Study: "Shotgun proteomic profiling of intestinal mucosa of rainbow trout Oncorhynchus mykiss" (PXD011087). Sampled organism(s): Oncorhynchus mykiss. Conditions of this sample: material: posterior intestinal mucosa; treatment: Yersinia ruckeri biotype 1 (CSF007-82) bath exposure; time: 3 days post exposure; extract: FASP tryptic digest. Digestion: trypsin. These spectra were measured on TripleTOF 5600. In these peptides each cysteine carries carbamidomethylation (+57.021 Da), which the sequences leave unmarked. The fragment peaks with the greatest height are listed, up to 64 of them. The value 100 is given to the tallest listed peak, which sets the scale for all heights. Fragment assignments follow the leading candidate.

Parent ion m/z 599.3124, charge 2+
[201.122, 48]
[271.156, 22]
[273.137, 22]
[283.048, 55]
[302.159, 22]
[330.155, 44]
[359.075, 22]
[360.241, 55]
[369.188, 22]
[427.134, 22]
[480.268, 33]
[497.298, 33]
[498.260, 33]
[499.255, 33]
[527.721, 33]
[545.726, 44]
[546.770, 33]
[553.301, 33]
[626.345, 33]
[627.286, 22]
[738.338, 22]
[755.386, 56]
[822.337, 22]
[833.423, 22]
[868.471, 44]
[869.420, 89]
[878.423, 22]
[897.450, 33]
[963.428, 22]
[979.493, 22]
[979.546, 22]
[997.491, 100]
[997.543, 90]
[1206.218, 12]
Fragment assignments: y3 +GRK 360.241, y4 +H 497.298, y5 +E 626.345, y6 +E 755.386, y7 +L 868.471, y8 +E 997.491, y8++ 499.255, b2 +TV 201.122, y4-NH3 480.268, y6-NH3 738.338, y6-H2O++ 369.188, y8-H2O 979.493
Potential peptides: {"TVELEEHGRK": "99%"}
PTMs: none | Elemental formula: C50H84N16O18 | Mass error: -3.9 ppm | Share of listed intensity explained: 40% | Measured neutral mass: 1196.610 Da